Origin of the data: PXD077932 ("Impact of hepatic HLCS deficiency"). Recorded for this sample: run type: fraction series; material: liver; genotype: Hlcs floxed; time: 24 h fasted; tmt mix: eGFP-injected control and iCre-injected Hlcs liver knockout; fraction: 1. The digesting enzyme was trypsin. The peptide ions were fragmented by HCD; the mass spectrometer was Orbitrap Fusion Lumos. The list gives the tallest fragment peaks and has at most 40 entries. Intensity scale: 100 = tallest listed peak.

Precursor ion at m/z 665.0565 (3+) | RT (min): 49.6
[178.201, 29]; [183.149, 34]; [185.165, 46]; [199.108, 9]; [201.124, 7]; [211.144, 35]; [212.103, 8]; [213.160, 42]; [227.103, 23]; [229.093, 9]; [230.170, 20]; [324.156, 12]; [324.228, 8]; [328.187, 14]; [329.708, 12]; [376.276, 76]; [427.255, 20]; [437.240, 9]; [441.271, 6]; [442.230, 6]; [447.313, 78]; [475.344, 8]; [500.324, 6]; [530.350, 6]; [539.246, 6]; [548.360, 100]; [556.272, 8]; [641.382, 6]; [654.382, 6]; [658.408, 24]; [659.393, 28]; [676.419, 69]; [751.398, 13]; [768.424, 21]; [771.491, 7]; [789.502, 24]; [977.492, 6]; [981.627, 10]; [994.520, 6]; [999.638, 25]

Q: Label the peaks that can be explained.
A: 376.276 y1 +K(+229.16); 447.313 y2 +A; 548.360 y3 +T; 676.419 y4 +Q; 789.502 y5 +I; 999.638 y7 +PL; 500.324 y7 2+; 213.160 b2 +VL; 427.255 b4 +VD; 654.382 b6 +IN; 768.424 b7 +N; 994.520 b9 +PE; 530.350 y3-H2O; 658.408 y4-H2O; 329.708 y4-H2O 2+; 771.491 y5-H2O; 981.627 y7-H2O; 751.398 b7-NH3; 977.492 b9-NH3; 185.165 a2; 183.149 internal PL-CO; 199.108 internal PE-CO; 211.144 internal PL; 212.103 internal NP; 227.103 internal PE; 229.093 internal NN; 324.156 internal PEP; 324.228 internal PLI; 328.187 internal LVD; 437.240 internal PEPL; 441.271 internal LVDI; 442.230 internal VDIN; 230.170 intact tag

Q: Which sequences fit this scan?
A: VLVDINNPEPLIQTAK(+229.16) [almost certain]

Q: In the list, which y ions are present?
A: y1, y2, y3, y4, y5 and y7.